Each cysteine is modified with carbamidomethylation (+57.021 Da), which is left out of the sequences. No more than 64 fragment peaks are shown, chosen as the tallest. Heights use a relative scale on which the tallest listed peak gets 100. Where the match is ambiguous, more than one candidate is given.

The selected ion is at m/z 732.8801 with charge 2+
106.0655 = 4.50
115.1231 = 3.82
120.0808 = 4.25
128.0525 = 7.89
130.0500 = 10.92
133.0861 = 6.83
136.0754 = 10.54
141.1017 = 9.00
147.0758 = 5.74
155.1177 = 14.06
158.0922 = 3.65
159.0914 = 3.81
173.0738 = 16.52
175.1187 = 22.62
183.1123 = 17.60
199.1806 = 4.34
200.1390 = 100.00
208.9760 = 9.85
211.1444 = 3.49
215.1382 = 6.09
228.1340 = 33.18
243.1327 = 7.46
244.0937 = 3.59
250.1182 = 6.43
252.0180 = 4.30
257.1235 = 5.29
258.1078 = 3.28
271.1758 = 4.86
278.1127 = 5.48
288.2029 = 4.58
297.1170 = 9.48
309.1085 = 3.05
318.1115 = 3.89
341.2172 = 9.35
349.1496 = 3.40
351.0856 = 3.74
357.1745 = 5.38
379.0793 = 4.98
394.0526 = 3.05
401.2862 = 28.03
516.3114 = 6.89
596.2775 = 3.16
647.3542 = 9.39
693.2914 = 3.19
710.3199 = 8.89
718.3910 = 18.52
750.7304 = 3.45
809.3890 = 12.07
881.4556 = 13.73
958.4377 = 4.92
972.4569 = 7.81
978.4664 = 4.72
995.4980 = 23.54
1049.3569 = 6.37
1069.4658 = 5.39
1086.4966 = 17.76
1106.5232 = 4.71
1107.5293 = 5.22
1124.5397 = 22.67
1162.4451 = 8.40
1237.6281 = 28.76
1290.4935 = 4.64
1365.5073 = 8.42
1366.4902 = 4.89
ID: NILENYAMDLLR (very strong)
Chemical formula: C64H105N17O20S | Theoretical neutral mass: 1463.7442 Da | Explained intensity: 60% | Cleavages seen: 10 of 11 | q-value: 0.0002 | Source protein: Coatomer subunit beta, putative (PF3D7_1429800, Q8ILG6) | Protein's organism: Plasmodium falciparum | Observed mass: 1463.746 Da | Order not fixed by the main ion series: N1-I2
Interpreted peaks: 136.0754 [immonium Y]; 158.0922 [y1-NH3]; 175.1187 [y1]; 200.1390 [a2]; 215.1382 [LE-CO internal]; 228.1340 [b2]; 243.1327 [LE internal]; 244.0937 [EN internal]; 250.1182 [NY-CO internal]; 271.1758 [y2-NH3]; 278.1127 [NY internal]; 288.2029 [y2]; 318.1115 [AMD internal]; 341.2172 [b3]; 349.1496 [NYA internal]; 357.1745 [LEN internal]; 401.2862 [y3]; 516.3114 [y4]; 647.3542 [y5]; 718.3910 [y6]; 881.4556 [y7]; 978.4664 [y8-NH3]; 995.4980 [y8]; 1106.5232 [y9-H2O]; 1107.5293 [y9-H2O M+1]; 1124.5397 [y9]; 1237.6281 [y10]

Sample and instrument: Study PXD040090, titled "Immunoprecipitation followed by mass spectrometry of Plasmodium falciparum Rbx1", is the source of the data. Organism of origin: Plasmodium falciparum 3D7. Experimental condition: genotype: episomal PfRbx1-myc expression; treatment: Myc-Trap immunoprecipitation; extract: anti-Myc immunoprecipitate eluate. For digestion, trypsin was used. Setup: Q Exactive HF, HCD.